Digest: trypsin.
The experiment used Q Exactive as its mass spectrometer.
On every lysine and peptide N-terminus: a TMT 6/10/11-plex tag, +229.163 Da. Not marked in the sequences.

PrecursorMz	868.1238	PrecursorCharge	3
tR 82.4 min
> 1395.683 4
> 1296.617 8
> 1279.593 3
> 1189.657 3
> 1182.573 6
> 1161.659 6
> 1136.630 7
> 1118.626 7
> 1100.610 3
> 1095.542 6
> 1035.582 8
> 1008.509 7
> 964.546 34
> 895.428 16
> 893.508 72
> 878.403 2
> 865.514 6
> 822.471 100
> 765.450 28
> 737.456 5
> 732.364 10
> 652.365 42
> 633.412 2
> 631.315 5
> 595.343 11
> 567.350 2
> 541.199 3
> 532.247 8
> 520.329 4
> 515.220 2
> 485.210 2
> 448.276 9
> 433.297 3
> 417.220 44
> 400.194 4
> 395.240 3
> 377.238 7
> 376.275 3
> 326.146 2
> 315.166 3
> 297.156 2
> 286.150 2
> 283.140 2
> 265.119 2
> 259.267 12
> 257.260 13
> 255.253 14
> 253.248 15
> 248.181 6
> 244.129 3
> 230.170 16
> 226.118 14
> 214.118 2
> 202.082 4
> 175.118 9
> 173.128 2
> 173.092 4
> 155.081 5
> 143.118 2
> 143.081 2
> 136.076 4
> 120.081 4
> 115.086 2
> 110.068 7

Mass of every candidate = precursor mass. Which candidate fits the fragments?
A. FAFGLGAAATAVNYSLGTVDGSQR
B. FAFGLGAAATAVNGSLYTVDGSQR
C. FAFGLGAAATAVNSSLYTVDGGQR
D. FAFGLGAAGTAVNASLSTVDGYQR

FAFGLGAAATAVNSSLYTVDGGQR, option C.

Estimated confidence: very strong, 99%
Labelled peaks:
* 115.086 = int AA-CO
* 120.081 = immonium F
* 136.076 = immonium Y
* 143.081 = int AA
* 155.081 = int AT-H2O
* 173.092 = int AT
* 175.118 = y1
* 202.082 = int NS
* 214.118 = int VN
* 226.118 = int AAT-H2O
* 230.170 = cleaved tag
* 244.129 = int AAT
* 265.119 = int YT
* 286.150 = y2-NH3
* 315.166 = int AAAT
* 377.238 = b1
* 400.194 = y4-NH3
* 417.220 = y4
* 448.276 = b2
* 515.220 = y5-NH3
* 532.247 = y5
* 567.350 = a3
* 595.343 = b3
* 631.315 = y6
* 652.365 = b4
* 732.364 = y7
* 737.456 = a5
* 765.450 = b5
* 822.471 = b6
* 865.514 = a7
* 878.403 = y8-NH3
* 893.508 = b7
* 895.428 = y8
* 964.546 = b8
* 1008.509 = y9
* 1035.582 = b9
* 1095.542 = y10
* 1118.626 = b10-H2O
* 1136.630 = b10
* 1182.573 = y11
* 1189.657 = b11-H2O
* 1279.593 = y12-NH3
* 1296.617 = y12
* 1395.683 = y13